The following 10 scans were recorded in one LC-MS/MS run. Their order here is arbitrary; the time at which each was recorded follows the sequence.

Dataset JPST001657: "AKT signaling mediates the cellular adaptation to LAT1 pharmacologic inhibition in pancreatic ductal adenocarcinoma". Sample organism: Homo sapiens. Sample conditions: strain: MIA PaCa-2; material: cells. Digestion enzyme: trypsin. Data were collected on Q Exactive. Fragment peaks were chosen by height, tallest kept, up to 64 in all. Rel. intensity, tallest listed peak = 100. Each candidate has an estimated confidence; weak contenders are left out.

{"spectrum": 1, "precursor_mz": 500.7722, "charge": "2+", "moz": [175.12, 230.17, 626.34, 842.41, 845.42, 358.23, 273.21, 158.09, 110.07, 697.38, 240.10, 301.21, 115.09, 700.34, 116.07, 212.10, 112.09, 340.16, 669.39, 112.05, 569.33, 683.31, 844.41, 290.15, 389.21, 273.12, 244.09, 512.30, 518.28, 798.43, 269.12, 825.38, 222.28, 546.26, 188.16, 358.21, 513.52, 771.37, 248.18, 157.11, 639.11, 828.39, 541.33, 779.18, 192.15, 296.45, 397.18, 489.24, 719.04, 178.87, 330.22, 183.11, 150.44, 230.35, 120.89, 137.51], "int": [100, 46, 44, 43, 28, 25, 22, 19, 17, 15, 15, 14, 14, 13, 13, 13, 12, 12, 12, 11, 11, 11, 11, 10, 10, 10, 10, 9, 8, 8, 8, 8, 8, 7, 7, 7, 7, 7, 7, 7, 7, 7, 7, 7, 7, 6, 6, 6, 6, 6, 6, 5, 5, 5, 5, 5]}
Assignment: (+229.16)-AGPGGGAER [very strong]
Fragment assignments:
175.12: y1
489.24: y5
546.26: y6
700.34: y8
301.21: b1
358.23: b2
512.30: b4
569.33: b5
626.34: b6
697.38: b7
157.11: y1-H2O
158.09: y1-NH3
683.31: y8-NH3
273.21: a1
541.33: a5
669.39: a7
212.10: GPG internal
269.12: GPGG internal
340.16: PGGGA internal
112.09: imm R-NH3
230.17: tag ion
RT (min): 30.6

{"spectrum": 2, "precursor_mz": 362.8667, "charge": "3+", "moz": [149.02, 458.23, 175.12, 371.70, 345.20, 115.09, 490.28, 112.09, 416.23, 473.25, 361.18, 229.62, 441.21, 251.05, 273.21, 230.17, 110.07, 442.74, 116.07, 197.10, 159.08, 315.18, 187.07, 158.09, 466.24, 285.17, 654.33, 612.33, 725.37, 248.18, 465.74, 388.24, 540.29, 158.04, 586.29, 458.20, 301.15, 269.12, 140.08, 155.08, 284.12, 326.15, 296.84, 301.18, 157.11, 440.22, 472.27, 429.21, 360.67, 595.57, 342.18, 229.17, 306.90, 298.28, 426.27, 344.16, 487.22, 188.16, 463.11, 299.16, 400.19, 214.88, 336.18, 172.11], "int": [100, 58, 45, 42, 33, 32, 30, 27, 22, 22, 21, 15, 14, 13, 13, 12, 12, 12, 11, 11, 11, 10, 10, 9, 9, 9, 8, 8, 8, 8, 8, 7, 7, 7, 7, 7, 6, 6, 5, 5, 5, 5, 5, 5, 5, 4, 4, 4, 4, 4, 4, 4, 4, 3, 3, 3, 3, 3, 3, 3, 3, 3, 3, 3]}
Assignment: (+229.16)-DAGRPGER [very strong]
Fragment assignments:
175.12: y1
361.18: y3
458.23: y4
229.62: y4++
336.18: y6++
371.70: y7++
345.20: b1
416.23: b2
473.25: b3
315.18: b4++
157.11: y1-H2O
158.09: y1-NH3
344.16: y3-NH3
440.22: y4-H2O
441.21: y4-NH3
299.16: y5-NH3++
654.33: y6-NH3
725.37: y7-NH3
612.33: b4-NH3
388.24: a2
155.08: PG internal
159.08: GE-CO internal
187.07: GE internal
284.12: PGE internal
285.17: AGR internal
112.09: imm R-NH3
230.17: tag ion
RT (min): 26.1

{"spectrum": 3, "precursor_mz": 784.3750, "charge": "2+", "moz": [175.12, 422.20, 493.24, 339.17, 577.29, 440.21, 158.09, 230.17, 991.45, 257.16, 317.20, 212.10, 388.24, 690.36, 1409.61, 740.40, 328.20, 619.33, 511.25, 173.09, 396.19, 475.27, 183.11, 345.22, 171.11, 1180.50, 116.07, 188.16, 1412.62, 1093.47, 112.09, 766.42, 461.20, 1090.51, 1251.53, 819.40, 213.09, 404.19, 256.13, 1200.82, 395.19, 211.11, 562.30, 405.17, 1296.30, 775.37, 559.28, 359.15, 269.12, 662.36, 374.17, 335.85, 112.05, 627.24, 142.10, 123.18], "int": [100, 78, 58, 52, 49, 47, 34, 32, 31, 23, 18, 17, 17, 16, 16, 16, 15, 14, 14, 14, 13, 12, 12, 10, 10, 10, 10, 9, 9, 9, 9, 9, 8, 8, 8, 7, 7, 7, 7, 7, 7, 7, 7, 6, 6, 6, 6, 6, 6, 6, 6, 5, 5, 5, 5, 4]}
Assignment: (+229.16)-SASSGAEGDVSSER [very strong]
Fragment assignments:
175.12: y1
577.29: y5
1093.47: y11
1180.50: y12
1251.53: y13
317.20: b1
388.24: b2
475.27: b3
562.30: b4
619.33: b5
690.36: b6
819.40: b7
991.45: b9
1090.51: b10
158.09: y1-NH3
374.17: y3-NH3
461.20: y4-NH3
559.28: y5-H2O
662.36: a6
775.37: precursor-H2O++
359.15: GDVS internal
112.09: imm R-NH3
230.17: tag ion
RT (min): 43.5

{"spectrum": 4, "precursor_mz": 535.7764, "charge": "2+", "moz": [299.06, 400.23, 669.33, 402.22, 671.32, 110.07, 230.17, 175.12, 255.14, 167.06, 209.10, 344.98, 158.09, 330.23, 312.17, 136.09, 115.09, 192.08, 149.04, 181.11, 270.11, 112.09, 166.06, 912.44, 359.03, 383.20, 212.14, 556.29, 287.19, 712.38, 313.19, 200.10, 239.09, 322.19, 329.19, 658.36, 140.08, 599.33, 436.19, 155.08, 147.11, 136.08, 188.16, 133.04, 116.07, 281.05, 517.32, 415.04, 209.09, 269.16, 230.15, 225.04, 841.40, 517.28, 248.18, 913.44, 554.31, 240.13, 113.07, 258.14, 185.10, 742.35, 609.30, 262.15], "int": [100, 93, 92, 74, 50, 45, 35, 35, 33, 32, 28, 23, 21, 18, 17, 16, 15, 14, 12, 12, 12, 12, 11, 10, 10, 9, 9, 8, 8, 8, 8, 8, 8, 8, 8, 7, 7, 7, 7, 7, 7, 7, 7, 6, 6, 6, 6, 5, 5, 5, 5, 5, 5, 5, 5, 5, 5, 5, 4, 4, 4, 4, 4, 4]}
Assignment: (+229.16)-GDPGDAGPR [very strong]
Fragment assignments:
175.12: y1
329.19: y3
400.23: y4
669.33: y7
287.19: b1
402.22: b2
556.29: b4
671.32: b5
742.35: b6
158.09: y1-NH3
255.14: y2-NH3
312.17: y3-NH3
383.20: y4-NH3
155.08: PG internal
270.11: DPG internal
112.09: imm R-NH3
230.17: tag ion
RT (min): 36.5

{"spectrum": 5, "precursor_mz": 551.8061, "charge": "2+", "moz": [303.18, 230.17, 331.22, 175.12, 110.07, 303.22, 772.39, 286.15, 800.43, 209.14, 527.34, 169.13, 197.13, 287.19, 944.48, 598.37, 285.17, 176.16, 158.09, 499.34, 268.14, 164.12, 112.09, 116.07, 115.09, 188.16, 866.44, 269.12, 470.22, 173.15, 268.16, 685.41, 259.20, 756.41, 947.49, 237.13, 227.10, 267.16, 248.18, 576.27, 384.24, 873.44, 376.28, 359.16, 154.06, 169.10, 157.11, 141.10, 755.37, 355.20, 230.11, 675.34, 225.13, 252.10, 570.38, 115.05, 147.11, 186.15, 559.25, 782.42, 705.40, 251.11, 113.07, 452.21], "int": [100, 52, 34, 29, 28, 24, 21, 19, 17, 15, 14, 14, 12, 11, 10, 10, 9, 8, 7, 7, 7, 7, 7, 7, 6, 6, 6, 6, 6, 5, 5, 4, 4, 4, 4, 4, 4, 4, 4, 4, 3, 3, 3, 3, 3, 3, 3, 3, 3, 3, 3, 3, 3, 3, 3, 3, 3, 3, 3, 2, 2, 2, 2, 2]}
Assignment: (+229.16)-TPVASDQR [very strong]
Fragment assignments:
175.12: y1
303.18: y2
576.27: y5
675.34: y6
772.39: y7
331.22: b1
527.34: b3
598.37: b4
685.41: b5
800.43: b6
157.11: y1-H2O
158.09: y1-NH3
285.17: y2-H2O
286.15: y2-NH3
559.25: y5-NH3
755.37: y7-NH3
782.42: b6-H2O
303.22: a1
499.34: a3
570.38: a4
169.13: PV-CO internal
197.13: PV internal
268.16: PVA internal
355.20: PVAS internal
470.22: PVASD internal
112.09: imm R-NH3
230.17: tag ion
RT (min): 38.5

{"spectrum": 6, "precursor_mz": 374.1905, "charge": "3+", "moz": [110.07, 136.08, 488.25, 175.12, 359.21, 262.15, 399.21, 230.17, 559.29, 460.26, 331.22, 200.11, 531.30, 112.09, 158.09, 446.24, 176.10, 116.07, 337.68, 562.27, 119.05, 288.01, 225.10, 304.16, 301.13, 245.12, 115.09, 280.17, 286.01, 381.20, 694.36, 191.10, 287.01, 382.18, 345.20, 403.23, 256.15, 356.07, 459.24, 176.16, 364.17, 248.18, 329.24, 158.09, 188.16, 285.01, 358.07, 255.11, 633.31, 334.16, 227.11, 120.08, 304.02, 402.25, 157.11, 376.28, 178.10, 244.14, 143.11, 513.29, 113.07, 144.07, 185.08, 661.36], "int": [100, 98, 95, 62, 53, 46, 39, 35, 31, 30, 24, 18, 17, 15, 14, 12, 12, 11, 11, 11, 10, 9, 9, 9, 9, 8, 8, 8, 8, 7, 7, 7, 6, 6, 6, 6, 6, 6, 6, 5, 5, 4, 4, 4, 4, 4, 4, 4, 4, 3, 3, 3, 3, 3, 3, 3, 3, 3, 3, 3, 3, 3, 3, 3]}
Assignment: (+229.16)-EEAYHSR [very strong]
Fragment assignments:
175.12: y1
262.15: y2
399.21: y3
200.11: y3++
562.27: y4
633.31: y5
359.21: b1
488.25: b2
559.29: b3
157.11: y1-H2O
158.09: y1-NH3
244.14: y2-H2O
245.12: y2-NH3
381.20: y3-H2O
382.18: y3-NH3
191.10: y3-H2O++
331.22: a1
460.26: a2
531.30: a3
225.10: HS internal
301.13: YH internal
110.07: imm H
112.09: imm R-NH3
136.08: imm Y
230.17: tag ion
RT (min): 31.9

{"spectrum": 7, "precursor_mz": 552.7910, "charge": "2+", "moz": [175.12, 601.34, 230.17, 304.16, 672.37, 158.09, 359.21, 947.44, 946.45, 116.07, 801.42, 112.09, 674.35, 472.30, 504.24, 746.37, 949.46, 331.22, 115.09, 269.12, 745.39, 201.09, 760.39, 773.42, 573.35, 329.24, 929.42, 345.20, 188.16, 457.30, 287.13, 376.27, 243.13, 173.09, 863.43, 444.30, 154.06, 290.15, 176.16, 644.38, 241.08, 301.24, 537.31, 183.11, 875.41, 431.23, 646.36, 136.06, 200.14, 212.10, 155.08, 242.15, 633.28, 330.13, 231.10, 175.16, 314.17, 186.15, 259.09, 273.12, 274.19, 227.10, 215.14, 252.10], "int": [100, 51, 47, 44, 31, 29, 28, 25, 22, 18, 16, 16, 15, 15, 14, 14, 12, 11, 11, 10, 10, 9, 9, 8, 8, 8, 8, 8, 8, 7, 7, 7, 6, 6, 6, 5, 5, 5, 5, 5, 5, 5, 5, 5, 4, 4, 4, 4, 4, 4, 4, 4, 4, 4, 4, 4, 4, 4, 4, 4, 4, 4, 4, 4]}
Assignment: (+229.16)-ELEAEER [very strong]
Fragment assignments:
175.12: y1
304.16: y2
504.24: y4
633.28: y5
746.37: y6
359.21: b1
472.30: b2
601.34: b3
672.37: b4
801.42: b5
158.09: y1-NH3
287.13: y2-NH3
331.22: a1
444.30: a2
573.35: a3
644.38: a4
773.42: a5
173.09: EA-CO internal
201.09: EA internal
215.14: LE-CO internal
231.10: EE-CO internal
241.08: EE-H2O internal
243.13: LE internal
259.09: EE internal
314.17: LEA internal
330.13: EAE internal
112.09: imm R-NH3
230.17: tag ion
RT (min): 49.7

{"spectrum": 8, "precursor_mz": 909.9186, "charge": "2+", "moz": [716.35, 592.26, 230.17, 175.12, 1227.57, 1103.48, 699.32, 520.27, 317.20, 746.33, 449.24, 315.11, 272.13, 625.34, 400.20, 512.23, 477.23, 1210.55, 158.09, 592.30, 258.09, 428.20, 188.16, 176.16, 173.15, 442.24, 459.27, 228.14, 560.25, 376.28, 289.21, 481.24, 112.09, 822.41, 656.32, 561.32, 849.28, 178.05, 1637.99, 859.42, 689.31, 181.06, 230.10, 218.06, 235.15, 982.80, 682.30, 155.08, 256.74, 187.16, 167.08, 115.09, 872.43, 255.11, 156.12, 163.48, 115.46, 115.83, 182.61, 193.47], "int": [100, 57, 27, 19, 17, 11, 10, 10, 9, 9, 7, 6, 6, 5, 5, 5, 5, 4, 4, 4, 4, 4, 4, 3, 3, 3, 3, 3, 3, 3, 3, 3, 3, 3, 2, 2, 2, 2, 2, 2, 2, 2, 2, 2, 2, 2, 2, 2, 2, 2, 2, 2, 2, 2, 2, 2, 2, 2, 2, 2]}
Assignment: (+229.16)-SC(+57.02)DPGLEDPC(+57.02)GLNR [very strong]
Fragment assignments:
175.12: y1
459.27: y4
716.35: y6
1227.57: y11
317.20: b1
477.23: b2
592.26: b3
689.31: b4
746.33: b5
859.42: b6
1103.48: b8
158.09: y1-NH3
272.13: y2-NH3
442.24: y4-NH3
699.32: y6-NH3
1210.55: y11-NH3
289.21: a1
449.24: a2
155.08: PG internal
218.06: C(+57.02)G internal
228.14: LN internal
230.10: PC(+57.02)-CO internal
258.09: PC(+57.02) internal
315.11: PC(+57.02)G internal
428.20: PC(+57.02)GL internal
512.23: PGLED internal
112.09: imm R-NH3
230.17: tag ion
RT (min): 75.5

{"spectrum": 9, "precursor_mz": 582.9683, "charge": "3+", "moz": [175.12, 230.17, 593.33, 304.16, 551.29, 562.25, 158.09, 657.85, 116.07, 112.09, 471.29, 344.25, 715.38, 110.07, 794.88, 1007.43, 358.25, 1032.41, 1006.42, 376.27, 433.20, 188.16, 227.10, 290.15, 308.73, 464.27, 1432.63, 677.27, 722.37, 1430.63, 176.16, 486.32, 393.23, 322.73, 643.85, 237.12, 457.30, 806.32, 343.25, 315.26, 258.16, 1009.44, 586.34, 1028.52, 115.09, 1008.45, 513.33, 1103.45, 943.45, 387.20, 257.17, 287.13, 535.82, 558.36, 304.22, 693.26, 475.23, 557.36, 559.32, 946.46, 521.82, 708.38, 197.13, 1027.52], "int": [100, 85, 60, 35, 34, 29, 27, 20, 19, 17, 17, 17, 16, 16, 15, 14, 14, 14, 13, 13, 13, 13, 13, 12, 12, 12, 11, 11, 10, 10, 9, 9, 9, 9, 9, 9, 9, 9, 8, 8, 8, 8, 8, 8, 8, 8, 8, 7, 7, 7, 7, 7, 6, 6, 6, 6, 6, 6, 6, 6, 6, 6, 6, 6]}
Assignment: (+229.16)-GK(+229.16)APEEDEEER [very strong]
Fragment assignments:
175.12: y1
304.16: y2
433.20: y3
562.25: y4
677.27: y5
806.32: y6
1032.41: y8
1103.45: y9
322.73: b2++
358.25: b3++
471.29: b5++
535.82: b6++
593.33: b7++
657.85: b8++
722.37: b9++
158.09: y1-NH3
287.13: y2-NH3
227.10: PE internal
112.09: imm R-NH3
230.17: tag ion
RT (min): 46.0

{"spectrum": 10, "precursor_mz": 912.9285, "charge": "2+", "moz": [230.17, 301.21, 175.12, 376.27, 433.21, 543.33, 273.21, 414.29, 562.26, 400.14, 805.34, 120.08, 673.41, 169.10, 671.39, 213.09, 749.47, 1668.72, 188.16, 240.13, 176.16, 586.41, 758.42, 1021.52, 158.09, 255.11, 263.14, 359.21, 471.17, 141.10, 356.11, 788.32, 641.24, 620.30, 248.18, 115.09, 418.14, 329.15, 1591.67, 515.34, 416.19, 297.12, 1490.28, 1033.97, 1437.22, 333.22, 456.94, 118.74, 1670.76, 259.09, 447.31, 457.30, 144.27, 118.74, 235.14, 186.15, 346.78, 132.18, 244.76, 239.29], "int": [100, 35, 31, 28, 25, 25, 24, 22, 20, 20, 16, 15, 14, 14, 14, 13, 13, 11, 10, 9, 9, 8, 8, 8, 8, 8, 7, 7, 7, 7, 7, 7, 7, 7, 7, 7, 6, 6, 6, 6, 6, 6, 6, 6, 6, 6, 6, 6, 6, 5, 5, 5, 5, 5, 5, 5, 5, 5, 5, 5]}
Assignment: (+229.16)-AIEQSFDQDESGNR [very strong]
Fragment assignments:
175.12: y1
433.21: y4
562.26: y5
805.34: y7
301.21: b1
414.29: b2
543.33: b3
671.39: b4
758.42: b5
158.09: y1-NH3
329.15: y3-NH3
416.19: y4-NH3
788.32: y7-NH3
273.21: a1
515.34: a3
120.08: imm F
230.17: tag ion
RT (min): 73.0